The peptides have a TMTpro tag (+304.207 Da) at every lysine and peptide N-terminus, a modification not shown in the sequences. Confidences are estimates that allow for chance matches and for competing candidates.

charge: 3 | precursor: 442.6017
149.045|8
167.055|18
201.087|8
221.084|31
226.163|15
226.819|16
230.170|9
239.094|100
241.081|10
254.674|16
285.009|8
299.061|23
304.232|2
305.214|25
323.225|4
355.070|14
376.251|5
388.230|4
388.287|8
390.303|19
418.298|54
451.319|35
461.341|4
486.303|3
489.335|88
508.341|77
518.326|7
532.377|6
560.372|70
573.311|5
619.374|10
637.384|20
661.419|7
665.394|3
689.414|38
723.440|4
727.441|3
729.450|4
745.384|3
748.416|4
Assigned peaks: y1+ = 451.319 | y1++ = 226.163 | y2+ = 508.341 | y2++ = 254.674 | y3+ = 637.384 | b1+ = 418.298 | b2+ = 489.335 | b3+ = 560.372 | b4+ = 689.414 | y3-H2O+ = 619.374 | y4-H2O+ = 748.416 | a1+ = 390.303 | a2+ = 461.341 | a3+ = 532.377 | a4+ = 661.419 | int(AE) = 201.087 | tag ion = 305.214
ID: IAAEEGK
Confidence in the match: very likely, 95%
Modified residues: only the fixed ones
Calculated mass: 1324.7848 Da
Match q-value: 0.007
Neutral mass: 1324.783 Da

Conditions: The peptides come from proteins digested with trypsin. Mass spectrometer used: Orbitrap Fusion Lumos.